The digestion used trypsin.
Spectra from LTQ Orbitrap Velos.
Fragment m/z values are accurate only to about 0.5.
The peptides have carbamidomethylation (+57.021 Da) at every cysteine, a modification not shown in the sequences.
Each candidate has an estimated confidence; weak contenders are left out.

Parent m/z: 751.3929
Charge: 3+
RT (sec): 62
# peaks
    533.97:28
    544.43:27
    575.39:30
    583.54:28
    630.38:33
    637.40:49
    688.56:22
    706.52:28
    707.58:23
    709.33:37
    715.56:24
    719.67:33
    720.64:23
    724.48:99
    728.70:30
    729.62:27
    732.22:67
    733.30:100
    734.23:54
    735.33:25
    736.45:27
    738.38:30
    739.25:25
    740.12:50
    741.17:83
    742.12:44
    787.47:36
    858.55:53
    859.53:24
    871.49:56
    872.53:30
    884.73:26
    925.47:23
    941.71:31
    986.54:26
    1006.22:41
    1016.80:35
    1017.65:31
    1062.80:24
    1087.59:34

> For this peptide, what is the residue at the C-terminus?
Arginine [R].

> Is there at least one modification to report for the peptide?
None to report.

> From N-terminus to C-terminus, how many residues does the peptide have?
Residue count: 19.

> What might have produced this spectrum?
KLENHLAEMVTQANEQLKR
Est. probability: 99%
Runners-up: nothing close

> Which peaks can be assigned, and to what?
b9++	533.97
y4 or y9++	544.43
b10++	583.54
b13++	733.30
y6	787.47
y7	858.55
y7 13C	859.53
y15++	884.73
y16++	941.71
y8	986.54
y17++	1006.22
y18++	1062.80
y9	1087.59

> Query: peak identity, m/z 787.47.
The ion y6 accounts for m/z 787.47: the last 6 residues (NEQLKR), charge 1+.

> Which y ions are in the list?
y6, y7, y8, y9, y15, y16, y17 and y18.

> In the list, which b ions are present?
b9, b10 and b13.

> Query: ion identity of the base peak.
m/z 733.30 is assigned as b13++, that is, the first 13 residues (KLENHLAEMVTQA), charge 2+.